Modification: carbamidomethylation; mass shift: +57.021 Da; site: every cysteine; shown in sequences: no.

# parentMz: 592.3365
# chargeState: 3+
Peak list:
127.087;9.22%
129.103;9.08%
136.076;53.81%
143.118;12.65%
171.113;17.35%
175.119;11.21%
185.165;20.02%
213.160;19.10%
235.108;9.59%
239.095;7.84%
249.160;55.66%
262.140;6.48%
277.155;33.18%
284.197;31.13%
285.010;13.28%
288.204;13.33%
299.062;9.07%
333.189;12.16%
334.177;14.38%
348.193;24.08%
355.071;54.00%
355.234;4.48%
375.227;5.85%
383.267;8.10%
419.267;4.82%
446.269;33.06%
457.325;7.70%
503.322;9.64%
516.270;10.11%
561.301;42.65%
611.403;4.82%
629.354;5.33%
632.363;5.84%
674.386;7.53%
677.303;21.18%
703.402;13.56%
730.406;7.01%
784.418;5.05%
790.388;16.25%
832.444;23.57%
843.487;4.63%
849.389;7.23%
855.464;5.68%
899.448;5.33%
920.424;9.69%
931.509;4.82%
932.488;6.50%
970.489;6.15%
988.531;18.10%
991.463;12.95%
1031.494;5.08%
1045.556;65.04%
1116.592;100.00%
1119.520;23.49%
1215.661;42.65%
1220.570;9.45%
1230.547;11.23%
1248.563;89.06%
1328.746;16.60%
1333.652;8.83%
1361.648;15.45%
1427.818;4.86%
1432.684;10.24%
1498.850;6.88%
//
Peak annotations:
y2 +DK	262.140
y3 +L	375.227
y4 +K	503.322
y5 +E	632.363
y6 +A	703.402
y7 +E	832.444
y8 +V	931.509
y9 +G	988.531
y10 +G	1045.556
y11 +A	1116.592
y12 +V	1215.661
y13 +L	1328.746
y14 +V	1427.818
y15 +A	1498.850
b2 +IY	277.155
b3 +A	348.193
y1-H2O	129.103
a2	249.160
int(AV-CO)	143.118
int(AV)	171.113
int(VL-CO)	185.165
int(VL)	213.160
int(YA)	235.108
int(AVL)	284.197
int(YAV)	334.177
int(AVLV)	383.267
imm Y	136.076
Assignment: IYAVLVAGGVEAEKLDK [0.99]
Modifications: none
Molecular formula: C81H135N19O25
Precursor mass error: +0.0 ppm
Cleavages seen: 14 of 16
Measured neutral mass: 1773.988 Da

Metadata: In terms of species, the sample is from Enterobacter cloacae. Sample details: strain: ATCC 23355; material: cell lysate; extract: streptavidin enrichment of click-labelled proteins. Proteolysis was carried out with trypsin. The data come from Q Exactive Plus. Fragments with a clear isotope pattern were recalculated as singly charged ions.